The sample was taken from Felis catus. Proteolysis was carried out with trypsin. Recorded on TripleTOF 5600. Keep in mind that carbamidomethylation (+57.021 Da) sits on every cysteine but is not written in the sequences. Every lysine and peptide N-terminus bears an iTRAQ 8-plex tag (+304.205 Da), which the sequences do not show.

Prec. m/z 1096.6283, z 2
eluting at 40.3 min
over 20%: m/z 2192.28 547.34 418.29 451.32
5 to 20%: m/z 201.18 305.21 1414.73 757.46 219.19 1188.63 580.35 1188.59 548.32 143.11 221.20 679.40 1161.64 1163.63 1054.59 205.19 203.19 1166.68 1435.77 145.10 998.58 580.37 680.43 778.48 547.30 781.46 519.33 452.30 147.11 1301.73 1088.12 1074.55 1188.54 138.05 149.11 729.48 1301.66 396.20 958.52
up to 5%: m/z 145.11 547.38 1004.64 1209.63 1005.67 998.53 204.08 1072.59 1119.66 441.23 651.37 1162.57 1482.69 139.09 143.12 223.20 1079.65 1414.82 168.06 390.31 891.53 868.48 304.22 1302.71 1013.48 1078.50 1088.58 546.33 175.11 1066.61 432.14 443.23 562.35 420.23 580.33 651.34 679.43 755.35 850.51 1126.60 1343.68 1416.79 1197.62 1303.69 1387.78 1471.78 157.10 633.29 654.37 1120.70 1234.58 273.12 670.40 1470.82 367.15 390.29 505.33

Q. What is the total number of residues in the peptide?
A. 14 residues.

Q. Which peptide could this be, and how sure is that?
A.
* LEPISNDDLLVVEK: 99%

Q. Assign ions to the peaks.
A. {"y1": 451.32, "y2": 580.35, "y3": 679.43, "y4": 778.48, "y6": 1004.64, "y7": 1119.66, "y10": 1435.77, "b1": 418.29, "b2": 547.34, "b4": 757.46, "b8": 1188.59, "b9": 1301.66, "b10": 1414.73, "y2-H2O": 562.35, "a1": 390.31, "a2": 519.33, "precursor-NH3++": 1088.12, "tag ion": 305.21}